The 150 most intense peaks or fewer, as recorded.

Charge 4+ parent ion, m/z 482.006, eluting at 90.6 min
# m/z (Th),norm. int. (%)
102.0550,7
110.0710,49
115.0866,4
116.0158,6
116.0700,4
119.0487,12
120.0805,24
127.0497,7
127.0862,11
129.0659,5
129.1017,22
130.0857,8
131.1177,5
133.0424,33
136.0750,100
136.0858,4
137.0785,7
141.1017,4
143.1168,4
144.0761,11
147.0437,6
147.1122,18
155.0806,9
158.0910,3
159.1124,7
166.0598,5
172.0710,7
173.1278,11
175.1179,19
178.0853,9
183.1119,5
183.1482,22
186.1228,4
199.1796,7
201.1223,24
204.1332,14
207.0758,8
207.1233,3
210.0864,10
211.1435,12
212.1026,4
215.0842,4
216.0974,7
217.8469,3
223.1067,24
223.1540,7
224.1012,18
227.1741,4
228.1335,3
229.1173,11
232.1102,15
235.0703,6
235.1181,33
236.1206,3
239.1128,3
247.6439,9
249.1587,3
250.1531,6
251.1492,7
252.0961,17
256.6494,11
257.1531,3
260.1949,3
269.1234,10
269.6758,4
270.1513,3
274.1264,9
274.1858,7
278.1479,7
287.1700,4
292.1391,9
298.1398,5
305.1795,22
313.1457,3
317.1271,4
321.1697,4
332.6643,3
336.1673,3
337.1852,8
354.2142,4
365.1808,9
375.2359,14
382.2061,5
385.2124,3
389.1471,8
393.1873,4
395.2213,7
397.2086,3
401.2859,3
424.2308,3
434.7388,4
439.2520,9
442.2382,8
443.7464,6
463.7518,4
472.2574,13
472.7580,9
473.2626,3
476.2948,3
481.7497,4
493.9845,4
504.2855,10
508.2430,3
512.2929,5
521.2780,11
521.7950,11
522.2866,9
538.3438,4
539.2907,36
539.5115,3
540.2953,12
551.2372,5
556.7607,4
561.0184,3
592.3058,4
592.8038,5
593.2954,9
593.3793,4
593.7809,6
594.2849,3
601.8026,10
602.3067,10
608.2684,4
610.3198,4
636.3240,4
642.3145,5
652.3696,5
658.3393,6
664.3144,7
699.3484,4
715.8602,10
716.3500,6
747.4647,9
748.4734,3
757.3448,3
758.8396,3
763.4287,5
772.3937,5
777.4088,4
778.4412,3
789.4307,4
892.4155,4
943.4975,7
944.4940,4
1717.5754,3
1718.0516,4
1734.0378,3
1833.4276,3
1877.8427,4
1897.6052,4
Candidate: NGPLIDLC[Carbamidomethyl]VGPHIPHTGK - confident
Modifications: carbamidomethylation on C8 | Theoretical neutral mass: 1923.9989 Da | Share of listed intensity explained: 38% | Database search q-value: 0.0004
Fragment matches: H immonium (110.07), y1-H2O+ (129.10), y1-NH3+ (130.09), C(cam) immonium (133.04), a2+ (144.08), y1+ (147.11), b2+ (172.07), y2-H2O+ (186.12), y2+ (204.13), b3-NH3+ (252.10), b3+ (269.12), y5++ (270.15), y3-H2O+ (287.17), internal GPH (292.14), y3+ (305.18), internal C[Carbamidomethyl]VG (317.13), internal PHT (336.17), a4+ (354.21), b4-NH3+ (365.18), b4+ (382.21), internal DLC[Carbamidomethyl] (389.15), internal PHTG (393.19), y7++ (395.22), y4-H2O+ (424.23), y8-H2O++ (434.74), internal PLID (439.25), y4+ (442.24), y8++ (443.75), y9++ (472.26), y9++ iso1 (472.76), y9++ iso2 (473.26), y5-H2O+ (521.28), y10++ (521.80), y5+ (539.29), y5+ iso1 (540.30), b6-H2O+ (592.31), y11-H2O++ (592.80), b6-NH3+ (593.30), y11++ (601.80), y11++ iso1 (602.31), b6+ (610.32), y6+ (652.37), y12++ (658.34), y13++ (715.86), y14++ (772.39), y7+ (789.43), y9+ (943.50), y9+ iso1 (944.49)

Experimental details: The sample derives from Saccharomycopsis capsularis. Sample details: strain: CBS 5064; material: cells; treatment: sporulation conditions; medium: YM agar; time: 24 days at 25 °C. The protease here was trypsin. Instrument: Q Exactive; fragmentation: HCD.